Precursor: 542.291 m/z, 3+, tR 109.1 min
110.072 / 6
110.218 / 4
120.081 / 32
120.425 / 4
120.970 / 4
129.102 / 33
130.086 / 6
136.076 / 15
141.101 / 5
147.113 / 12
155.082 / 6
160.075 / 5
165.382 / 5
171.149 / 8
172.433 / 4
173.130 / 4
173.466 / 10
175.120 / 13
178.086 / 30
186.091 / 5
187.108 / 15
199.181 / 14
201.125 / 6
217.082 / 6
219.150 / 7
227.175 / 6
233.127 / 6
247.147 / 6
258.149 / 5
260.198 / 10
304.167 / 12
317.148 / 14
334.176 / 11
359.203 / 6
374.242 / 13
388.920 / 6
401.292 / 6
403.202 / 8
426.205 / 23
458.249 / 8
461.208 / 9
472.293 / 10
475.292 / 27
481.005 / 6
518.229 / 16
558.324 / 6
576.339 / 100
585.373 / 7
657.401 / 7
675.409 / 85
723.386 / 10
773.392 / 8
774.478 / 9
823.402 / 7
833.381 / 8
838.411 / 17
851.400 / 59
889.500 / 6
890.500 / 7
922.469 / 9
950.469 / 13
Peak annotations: 147.11 = y1, 260.20 = y2, 374.24 = y3, 475.29 = y4, 576.34 = y5, 675.41 = y6, 774.48 = y7, 889.50 = y8, 334.18 = b2, 851.40 = b7, 426.21 = b7^2, 950.47 = b8, 129.10 = y1-H2O, 130.09 = y1-NH3, 558.32 = y5-H2O, 657.40 = y6-H2O, 317.15 = b2-NH3, 833.38 = b7-H2O, 823.40 = a7, 922.47 = a8, 155.08 = int(GP), 173.13 = int(VT-CO), 201.13 = int(VT), 217.08 = int(TD), 403.20 = int(GPFT), 461.21 = int(PFTD), 120.08 = immonium F, 890.50 = y8 isotope
First choice: FK[+58.0055]GPFTDVVTTNLK
Estimated probability: 0.70
Next best: something else 0.30

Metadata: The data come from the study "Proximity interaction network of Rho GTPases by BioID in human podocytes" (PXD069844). Material from Homo sapiens was analysed. Sample details: material: immortalized podocytes, streptavidin pulldown; treatment: BioID bait Cdc42; genotype: wild type. Proteins were cut into peptides with trypsin. The measurements were made on Orbitrap Fusion.